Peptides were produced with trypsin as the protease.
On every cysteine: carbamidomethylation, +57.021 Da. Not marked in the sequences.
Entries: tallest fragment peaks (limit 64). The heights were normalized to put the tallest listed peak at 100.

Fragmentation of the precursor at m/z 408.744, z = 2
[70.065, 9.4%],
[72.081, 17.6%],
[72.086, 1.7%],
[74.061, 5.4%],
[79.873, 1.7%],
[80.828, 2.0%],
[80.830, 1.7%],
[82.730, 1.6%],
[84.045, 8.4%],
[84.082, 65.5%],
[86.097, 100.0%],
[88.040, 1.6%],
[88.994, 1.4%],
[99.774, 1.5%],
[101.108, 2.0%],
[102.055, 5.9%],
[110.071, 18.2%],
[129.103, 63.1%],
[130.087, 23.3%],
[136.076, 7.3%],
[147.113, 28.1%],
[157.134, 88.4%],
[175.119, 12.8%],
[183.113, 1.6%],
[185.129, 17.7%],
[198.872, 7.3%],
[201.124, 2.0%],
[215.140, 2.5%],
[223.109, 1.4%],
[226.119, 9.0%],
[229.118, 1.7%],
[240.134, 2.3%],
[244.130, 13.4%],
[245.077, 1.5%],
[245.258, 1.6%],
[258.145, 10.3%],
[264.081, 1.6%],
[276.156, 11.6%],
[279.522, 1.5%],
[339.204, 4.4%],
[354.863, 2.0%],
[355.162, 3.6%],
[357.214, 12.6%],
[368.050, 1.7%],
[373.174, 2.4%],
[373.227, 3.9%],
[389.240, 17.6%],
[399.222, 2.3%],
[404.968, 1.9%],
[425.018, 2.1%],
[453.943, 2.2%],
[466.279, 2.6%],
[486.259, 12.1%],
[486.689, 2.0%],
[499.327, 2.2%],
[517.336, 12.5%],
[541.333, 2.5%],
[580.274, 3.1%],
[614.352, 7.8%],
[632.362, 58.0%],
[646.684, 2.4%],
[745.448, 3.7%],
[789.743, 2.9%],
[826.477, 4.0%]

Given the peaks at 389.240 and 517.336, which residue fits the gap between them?
Subtraction gives 128.096, which matches the residue mass of lysine (K) (128.095).

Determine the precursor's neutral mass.
Subtract 1.00728 from the m/z and multiply the result by 2: 815.473 Da.

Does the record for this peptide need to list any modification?
Negative.

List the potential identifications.
ALDKIEK
ID confidence: 99%

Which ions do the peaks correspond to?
{"immonium E-H2O": 84.045, "immonium K-NH3": 84.082, "immonium L/I": 86.097, "immonium D": 88.040, "immonium K": 101.108, "immonium E": 102.055, "y1-H2O": 129.103, "y1-NH3": 130.087, "y1": 147.113, "a2": 157.134, "b2": 185.129, "internal LD-CO": 201.124, "internal LD": 229.118, "internal DK": 244.130, "y2-H2O": 258.145, "y2": 276.156, "internal LDK": 357.214, "y6++": 373.227, "y3": 389.240, "internal DKIE": 486.259, "y4-H2O": 499.327, "y4": 517.336, "b5": 541.333, "y5-H2O": 614.352, "y5": 632.362, "y6": 745.448}